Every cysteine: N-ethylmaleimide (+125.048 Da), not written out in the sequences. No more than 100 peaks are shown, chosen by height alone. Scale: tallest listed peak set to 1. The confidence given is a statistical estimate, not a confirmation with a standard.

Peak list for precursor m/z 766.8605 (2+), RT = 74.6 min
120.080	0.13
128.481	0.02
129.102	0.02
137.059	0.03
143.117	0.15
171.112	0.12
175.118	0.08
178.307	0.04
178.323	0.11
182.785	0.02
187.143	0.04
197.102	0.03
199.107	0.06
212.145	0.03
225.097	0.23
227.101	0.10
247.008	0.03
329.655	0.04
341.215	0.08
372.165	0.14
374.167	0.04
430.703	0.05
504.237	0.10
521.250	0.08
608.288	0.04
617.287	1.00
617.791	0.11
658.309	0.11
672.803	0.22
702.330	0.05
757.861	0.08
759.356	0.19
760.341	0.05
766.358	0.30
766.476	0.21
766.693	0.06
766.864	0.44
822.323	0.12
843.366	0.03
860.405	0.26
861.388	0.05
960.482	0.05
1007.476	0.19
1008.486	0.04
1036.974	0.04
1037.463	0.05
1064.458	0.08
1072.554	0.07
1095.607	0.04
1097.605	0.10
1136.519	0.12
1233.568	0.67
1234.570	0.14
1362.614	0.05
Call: GLEPEFTTHNTMR - secure
Modifications: none
Formula: C65H101N19O22S
Error: -1.6 ppm
Share of listed intensity explained: 68%
Backbone bonds with an ion: 9 of 12
Observed mass: 1531.706 Da
Annotated peaks: 617.287: y10^2+; 1233.568: y10; 766.864: prec^2+; 860.405: y7; 672.803: y11-H2O^2+; 1007.476: y8; 759.356: y6; 143.117: a2; 1234.570: y10 M+1; 120.080: imm. F; 1136.519: y9; 171.112: b2; 617.791: y10^2+ M+1; 658.309: y5; 504.237: y8^2+; 227.101: int(EP); 757.861: prec-H2O^2+; 521.250: y4; 175.118: y1; 199.107: int(EP-CO); 430.703: y7^2+; 1362.614: y11; 608.288: y10-H2O^2+; 1008.486: y8 M+1; 843.366: y7-NH3

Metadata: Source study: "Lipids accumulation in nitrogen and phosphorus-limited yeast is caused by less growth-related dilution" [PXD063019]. Species listed for the study: Yarrowia lipolytica and Rhodotorula toruloides. Recorded for this sample: strain: IFO0880; material: cells; method: label-free data-dependent acquisition, Orbitrap Fusion Lumos. Digestion was done with trypsin. For these spectra the fragmentation method was HCD.